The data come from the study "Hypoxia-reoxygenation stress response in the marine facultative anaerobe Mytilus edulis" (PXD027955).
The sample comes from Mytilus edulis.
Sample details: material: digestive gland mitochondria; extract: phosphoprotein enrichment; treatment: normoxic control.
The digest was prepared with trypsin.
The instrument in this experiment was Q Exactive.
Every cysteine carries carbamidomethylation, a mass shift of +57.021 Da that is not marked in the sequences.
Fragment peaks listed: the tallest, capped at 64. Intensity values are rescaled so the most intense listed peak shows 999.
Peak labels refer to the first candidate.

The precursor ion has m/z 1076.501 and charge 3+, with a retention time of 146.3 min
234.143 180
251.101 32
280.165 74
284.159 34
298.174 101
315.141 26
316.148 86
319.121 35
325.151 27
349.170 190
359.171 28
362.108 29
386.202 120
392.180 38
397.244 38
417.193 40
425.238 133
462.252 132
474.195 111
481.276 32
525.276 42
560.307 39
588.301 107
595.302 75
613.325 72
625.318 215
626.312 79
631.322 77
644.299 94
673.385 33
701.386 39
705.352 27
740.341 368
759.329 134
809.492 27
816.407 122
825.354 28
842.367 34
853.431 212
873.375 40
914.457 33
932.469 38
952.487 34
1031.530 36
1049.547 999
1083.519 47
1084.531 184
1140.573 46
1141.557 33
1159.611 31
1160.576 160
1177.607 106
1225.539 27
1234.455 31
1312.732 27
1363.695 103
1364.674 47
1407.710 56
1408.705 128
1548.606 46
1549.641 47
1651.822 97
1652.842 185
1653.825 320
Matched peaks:
| m/z | ion |
|---|---|
| 234.143 | y2+ |
| 349.170 | y3+ |
| 462.252 | y4+ |
| 625.318 | y5+ |
| 740.341 | y6+ |
| 853.431 | y7+ |
| 952.487 | y8+ |
| 1049.547 | y9+ |
| 525.276 | y9++ |
| 1177.607 | y10+ |
| 1363.695 | y11+ |
| 631.322 | b6+ |
| 932.469 | b9+ |
| 1031.530 | y9-H2O+ |
| 1160.576 | y10-NH3+ |
| 298.174 | b3-H2O+ |
| 397.244 | b4-H2O+ |
| 613.325 | b6-H2O+ |
| 914.457 | b9-H2O+ |
| 316.148 | internal TVD |
| 359.171 | internal PGFG |
| 362.108 | internal SNC |
| 392.180 | internal IDY |
| 417.193 | internal TTVD |
| 425.238 | internal PVID |
| 474.195 | internal PGFGD |
| 588.301 | internal PVIDY |
| 701.386 | internal PVIDYI |
Proposed sequence: LTTVDTPGFGDAVDNSNCWQPVIDYIDSK
Conf.: probable, 90%
Molecular formula: C141H211N35O50S | Calculated monoisotopic mass: 3226.4765 Da | Intensity explained: 60% | Backbone bonds with an ion: 12 of 28 | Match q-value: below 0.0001 | Source protein: SEPT7 (MEDL_45425, A0A8S3TVI5) | Residues: 300-328 | Taxon: Mytilus edulis | Order not shown by the fragments: L1-T6, P7-F9, G10-C18, S28-K29